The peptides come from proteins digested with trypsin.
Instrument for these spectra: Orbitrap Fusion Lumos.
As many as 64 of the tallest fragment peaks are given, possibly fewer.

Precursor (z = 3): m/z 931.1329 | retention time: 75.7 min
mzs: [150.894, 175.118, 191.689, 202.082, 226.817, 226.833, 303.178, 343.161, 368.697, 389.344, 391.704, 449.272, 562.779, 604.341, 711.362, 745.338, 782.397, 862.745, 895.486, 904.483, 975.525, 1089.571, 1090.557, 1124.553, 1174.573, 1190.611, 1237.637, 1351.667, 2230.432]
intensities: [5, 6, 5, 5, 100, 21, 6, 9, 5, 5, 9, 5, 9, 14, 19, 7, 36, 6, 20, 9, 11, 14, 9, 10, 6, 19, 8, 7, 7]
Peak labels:
y1+: 175.118
int(NS): 202.082
y3+: 303.178
int(LND): 343.161
y6+: 604.341
b3+: 711.362
b4+: 782.397
b5+: 895.486
y9+: 904.483
y10+: 975.525
y11+: 1089.571
b7+: 1124.553
y12+: 1190.611
b8+: 1237.637
Peptide: (+304.21)-YNEALNDLNSYTNANSVTSLGAR, very high, 99%
Modified residues: a TMTpro tag on the N-terminus
Formula: C112[13C]7H188N32[15N]2O43
Calculated monoisotopic mass: 2790.3745 Da
Intensity explained: 48%
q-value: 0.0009
Stretches of unproven order: Y1-E3, N6-D7, N9-Y11, N15-V17, T18-L20, G21-A22